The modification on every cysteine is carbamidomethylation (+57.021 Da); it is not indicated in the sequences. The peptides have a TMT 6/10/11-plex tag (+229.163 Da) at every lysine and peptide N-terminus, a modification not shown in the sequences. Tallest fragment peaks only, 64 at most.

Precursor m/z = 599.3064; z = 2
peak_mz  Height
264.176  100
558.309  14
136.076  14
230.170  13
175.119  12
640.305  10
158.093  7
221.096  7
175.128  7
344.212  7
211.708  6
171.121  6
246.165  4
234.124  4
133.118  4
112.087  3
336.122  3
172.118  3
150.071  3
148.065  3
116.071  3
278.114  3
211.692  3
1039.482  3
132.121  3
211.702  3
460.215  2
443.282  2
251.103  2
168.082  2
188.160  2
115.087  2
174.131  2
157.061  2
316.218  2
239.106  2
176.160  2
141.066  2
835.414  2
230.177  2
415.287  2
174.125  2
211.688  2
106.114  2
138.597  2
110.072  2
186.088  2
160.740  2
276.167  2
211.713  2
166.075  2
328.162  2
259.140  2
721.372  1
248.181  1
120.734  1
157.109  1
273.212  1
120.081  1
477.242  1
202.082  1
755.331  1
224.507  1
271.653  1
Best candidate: NVDYNSTR (confidence 99%)
Modifications: only the fixed ones
Calculated mass: 1196.5989 Da
Intensity explained: 32%
Bond coverage: 7 of 7
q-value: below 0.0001
Protein match: Ubiquitin carboxyl-terminal hydrolase 7 (Usp7, Q9VYQ8)
Location: 363-370
Species: Drosophila melanogaster
Measured neutral mass: 1196.598 Da
Assigned peaks: 112.087: Imm-R-NH3 | 136.076: Imm-Y | 157.109: y1-H2O | 158.093: y1-NH3 | 175.119: y1 | 230.170: whole tag | 259.140: y2-NH3 | 276.167: y2 | 316.218: a1 | 344.212: b1 | 415.287: a2 | 443.282: b2 | 460.215: y4-NH3 | 477.242: y4 | 558.309: b3 | 640.305: y5 | 721.372: b4 | 755.331: y6 | 835.414: b5

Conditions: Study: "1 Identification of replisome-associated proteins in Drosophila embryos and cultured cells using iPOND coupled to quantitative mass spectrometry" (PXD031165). Origin (species): Drosophila melanogaster. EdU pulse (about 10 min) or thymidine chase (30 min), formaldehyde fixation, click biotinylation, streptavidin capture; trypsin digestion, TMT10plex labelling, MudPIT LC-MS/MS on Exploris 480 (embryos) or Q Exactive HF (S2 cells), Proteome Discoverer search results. The sample: material: whole embryos; time: 3-5 h after egg laying (post-MZT); extract: iPOND streptavidin pull-down of EdU-labelled nascent chromatin; multiplexed conditions: EdU pulse and thymidine chase replicates. The digest was prepared with trypsin. For these spectra the fragmentation method was HCD.